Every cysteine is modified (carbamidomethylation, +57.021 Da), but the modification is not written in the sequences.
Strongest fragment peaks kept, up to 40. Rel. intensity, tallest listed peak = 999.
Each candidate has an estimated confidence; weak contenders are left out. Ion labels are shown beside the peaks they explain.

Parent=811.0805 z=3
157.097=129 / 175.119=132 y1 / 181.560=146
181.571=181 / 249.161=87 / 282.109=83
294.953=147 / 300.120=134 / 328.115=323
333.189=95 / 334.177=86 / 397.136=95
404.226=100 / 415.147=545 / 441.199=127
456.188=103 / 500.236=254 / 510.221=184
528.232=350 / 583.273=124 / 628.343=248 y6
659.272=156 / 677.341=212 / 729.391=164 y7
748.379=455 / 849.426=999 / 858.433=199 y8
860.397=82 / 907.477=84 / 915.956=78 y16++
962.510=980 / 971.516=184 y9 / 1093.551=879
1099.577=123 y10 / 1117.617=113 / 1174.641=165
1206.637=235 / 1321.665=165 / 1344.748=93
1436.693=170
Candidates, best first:
  LEASTVPWGDYLQLETPAEVGR (prob. 90%)
Calculated monoisotopic mass: 2430.2067 Da | Cleavages seen: 7 of 21 | Taxon: Saccharomyces cerevisiae | Order not shown by the fragments: L1-V6, P7-L12, P17-G21

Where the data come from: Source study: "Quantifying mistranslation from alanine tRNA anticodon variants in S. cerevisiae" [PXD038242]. In terms of species, the sample is from Saccharomyces cerevisiae. Conditions of this sample: material: cells; medium: medium lacking leucine and uracil. The digest was prepared with trypsin. The fragmentation method was HCD, and the measurements were made on Orbitrap Eclipse.